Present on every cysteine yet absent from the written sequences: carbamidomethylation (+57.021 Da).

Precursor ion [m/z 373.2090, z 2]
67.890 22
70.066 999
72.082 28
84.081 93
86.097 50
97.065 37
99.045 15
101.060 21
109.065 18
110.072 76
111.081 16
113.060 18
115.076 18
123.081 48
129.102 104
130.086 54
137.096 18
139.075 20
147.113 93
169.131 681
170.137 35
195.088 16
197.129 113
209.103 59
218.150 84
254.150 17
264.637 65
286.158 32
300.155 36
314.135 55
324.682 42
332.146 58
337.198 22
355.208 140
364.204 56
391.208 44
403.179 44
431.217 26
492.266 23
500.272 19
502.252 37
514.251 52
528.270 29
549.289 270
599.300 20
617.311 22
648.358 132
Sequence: PVGHHAK [99%]
Modified residues: none
Chemical formula: C33H52N12O8
Explained intensity: 85%
Backbone bonds with an ion: 6 of 6
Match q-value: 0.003
Precursor neutral mass: 744.403 Da
Peptide ends: one end was not made by the enzyme
Matched peaks: y1+ = 147.113, y2+ = 218.150, y3+ = 355.208, y4+ = 492.266, y5+ = 549.289, y6+ = 648.358, y6++ = 324.682, b2+ = 197.129, b3+ = 254.150, b4+ = 391.208, b5+ = 528.270, b5++ = 264.637, b6+ = 599.300, b6++ = 300.155, y1-H2O+ = 129.102, y1-NH3+ = 130.086, y3-H2O+ = 337.198, a2+ = 169.131, a5+ = 500.272, precursor-H2O++ = 364.204, internal-GH = 195.088, internal-HA = 209.103, internal-GHH = 332.146, internal-VGHH = 431.217, P immonium = 70.066, V immonium = 72.082, K-NH3 immonium = 84.081, H immonium = 110.072

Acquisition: Sample species: Xenopus laevis. Proteolysis: trypsin. The instrument in this experiment was Q Exactive.